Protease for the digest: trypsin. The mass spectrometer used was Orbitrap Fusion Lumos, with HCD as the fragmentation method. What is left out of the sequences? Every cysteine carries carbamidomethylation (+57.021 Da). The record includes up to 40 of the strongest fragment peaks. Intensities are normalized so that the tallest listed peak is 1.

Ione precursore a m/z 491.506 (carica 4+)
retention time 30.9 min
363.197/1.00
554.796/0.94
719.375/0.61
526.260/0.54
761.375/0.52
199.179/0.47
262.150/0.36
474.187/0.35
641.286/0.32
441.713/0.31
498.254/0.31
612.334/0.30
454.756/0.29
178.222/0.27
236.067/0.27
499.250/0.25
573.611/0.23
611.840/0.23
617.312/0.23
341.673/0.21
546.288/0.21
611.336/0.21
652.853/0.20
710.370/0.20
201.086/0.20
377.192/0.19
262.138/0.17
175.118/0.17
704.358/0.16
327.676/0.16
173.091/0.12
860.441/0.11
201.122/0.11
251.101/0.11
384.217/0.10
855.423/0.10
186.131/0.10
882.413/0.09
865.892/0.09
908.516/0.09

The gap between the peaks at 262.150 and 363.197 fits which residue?
The distance between the peaks is 101.047, which fits the residue mass of threonine (T), 101.048.

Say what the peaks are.
173.091	internal-AE-CO
175.118	y1
199.179	a2
201.086	internal-AE
201.122	internal-IS
262.150	y2
363.197	y3
454.756	b8^2
526.260	y4
546.288	b10-NH3^2
554.796	b10^2
611.336	b11^2
611.840	b11^2 M+1
617.312	y16^3
641.286	y5
652.853	b12-H2O^2
710.370	b13-H2O^2
719.375	b13^2
855.423	y7

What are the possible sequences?
  LISRPGFHAELTDYTSR (firm)

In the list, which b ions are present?
b8, b10, b11 and b13.

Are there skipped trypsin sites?
No, none.

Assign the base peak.
m/z 363.197 corresponds to y3, i.e. the last 3 residues (TSR), charge 1+.

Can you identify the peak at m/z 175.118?
The ion y1 gives the peak at m/z 175.118; it corresponds to the last residue (R), charge 1+.